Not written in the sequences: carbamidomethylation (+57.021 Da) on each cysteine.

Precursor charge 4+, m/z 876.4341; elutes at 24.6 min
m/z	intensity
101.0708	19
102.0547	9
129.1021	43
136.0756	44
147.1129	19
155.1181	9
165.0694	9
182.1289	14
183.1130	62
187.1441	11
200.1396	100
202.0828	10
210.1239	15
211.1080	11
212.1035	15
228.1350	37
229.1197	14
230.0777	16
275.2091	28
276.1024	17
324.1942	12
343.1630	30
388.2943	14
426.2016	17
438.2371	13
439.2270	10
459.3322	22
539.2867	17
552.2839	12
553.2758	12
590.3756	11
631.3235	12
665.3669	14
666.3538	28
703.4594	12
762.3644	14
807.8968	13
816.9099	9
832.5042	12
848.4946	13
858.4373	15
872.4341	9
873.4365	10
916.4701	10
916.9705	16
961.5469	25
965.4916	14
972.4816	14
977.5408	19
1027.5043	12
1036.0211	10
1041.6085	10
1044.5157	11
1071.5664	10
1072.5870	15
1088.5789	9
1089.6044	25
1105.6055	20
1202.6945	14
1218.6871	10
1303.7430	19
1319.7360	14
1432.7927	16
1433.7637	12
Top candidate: QVLDNLTM(ox)EKSDLEM(ox)QYETLQEELMALKK - very likely
Monoisotopic mass: 3501.6929 Da | Intensity explained: 62% | Bond coverage: 14 of 28 | From protein: Keratin, type I cytoskeletal 9 (KRT9, P35527) | Protein positions: 262-290 | Organism: Homo sapiens | Observed mass: 3501.707 Da | Order taken from the database: Q1-V2, L3-E14, M15-Y17
Fragment ions: 101.0708 (a1), 102.0547 (Imm-E), 129.1021 (y1-H2O), 136.0756 (Imm-Y), 147.1129 (y1), 200.1396 (a2), 202.0828 (int DN-CO), 210.1239 (b2-H2O), 211.1080 (b2-NH3), 228.1350 (b2), 229.1197 (int LD), 230.0777 (int DN), 275.2091 (y2), 276.1024 (int M(ox)Q), 324.1942 (b3-NH3), 343.1630 (int LDN), 388.2943 (y3), 438.2371 (b4-H2O), 439.2270 (b4-NH3), 459.3322 (y4), 552.2839 (b5-H2O), 590.3756 (y5), 665.3669 (b6-H2O), 666.3538 (b6-NH3), 703.4594 (y6), 807.8968 (b14-H2O^2), 816.9099 (b14^2), 832.5042 (y7), 961.5469 (y8), 1072.5870 (y9-NH3), 1089.6044 (y9), 1202.6945 (y10), 1303.7430 (y11), 1432.7927 (y12)

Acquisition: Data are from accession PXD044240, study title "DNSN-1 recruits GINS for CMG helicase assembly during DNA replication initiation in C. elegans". Derived from Caenorhabditis elegans. Sample details: material: embryo extract; extract: immunoprecipitation of GFP- or TAP-tagged protein. Peptides were produced with trypsin as the protease. Acquired on Q Exactive.